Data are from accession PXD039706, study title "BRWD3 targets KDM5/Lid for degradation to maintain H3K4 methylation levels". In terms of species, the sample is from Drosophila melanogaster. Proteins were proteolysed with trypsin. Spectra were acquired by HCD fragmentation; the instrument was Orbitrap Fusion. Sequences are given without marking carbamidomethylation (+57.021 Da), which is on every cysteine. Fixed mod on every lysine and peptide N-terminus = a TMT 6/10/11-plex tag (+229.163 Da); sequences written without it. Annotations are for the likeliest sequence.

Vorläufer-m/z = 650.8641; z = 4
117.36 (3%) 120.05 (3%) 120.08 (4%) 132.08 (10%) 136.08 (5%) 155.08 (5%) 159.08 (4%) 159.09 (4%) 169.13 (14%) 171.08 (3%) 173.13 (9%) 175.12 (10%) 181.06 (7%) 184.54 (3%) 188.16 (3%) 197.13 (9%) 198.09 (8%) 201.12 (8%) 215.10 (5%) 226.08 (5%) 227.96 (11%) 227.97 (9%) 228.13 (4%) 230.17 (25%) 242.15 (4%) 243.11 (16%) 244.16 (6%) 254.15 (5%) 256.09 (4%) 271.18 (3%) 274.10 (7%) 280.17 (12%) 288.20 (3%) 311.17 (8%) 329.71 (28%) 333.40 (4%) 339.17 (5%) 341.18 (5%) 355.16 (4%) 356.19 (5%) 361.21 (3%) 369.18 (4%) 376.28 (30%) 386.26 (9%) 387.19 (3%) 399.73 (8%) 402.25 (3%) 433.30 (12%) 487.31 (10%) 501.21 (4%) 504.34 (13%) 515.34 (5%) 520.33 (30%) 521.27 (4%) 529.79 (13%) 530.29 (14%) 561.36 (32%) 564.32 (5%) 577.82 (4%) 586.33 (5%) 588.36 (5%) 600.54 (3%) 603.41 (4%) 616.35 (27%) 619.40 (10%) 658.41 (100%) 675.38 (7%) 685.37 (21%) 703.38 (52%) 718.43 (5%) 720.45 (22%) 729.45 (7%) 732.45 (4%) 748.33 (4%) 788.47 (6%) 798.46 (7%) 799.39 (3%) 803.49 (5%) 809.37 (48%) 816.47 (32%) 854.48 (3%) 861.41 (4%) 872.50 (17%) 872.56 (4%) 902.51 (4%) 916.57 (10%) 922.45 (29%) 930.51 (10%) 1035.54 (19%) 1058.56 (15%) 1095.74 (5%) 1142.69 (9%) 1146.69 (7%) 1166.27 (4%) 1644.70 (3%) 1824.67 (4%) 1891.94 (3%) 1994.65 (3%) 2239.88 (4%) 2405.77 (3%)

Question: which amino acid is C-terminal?
K = lysine.

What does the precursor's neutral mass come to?
The m/z less the proton mass (1.00728), all multiplied by 4, is 2599.427 Da.

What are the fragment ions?
* 376.28 = y1 +K
* 504.34 = y2 +Q
* 561.36 = y3 +G
* 658.41 = y4 +P
* 329.71 = y4++
* 729.45 = y5 +A
* 386.26 = b2 +GV
* 487.31 = b3 +T
* 616.35 = b4 +E
* 703.38 = b5 +S
* 816.47 = b6 +I
* 930.51 = b7 +N
* 1058.56 = b8 +Q
* 244.16 = y2-NH3++
* 564.32 = y9-NH3++
* 685.37 = b5-H2O
* 798.46 = b6-H2O
* 588.36 = a4
* 675.38 = a5
* 788.47 = a6
* 902.51 = a7
* 256.09 = int DAS-H2O
* 274.10 = int DAS
* 356.19 = int INQ
* 387.19 = int DASI
* 230.17 = cleaved tag

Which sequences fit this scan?
GVTESINQLVDASIQSAPGQK
Confidence in the match: 98%

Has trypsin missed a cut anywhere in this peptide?
Count: 0.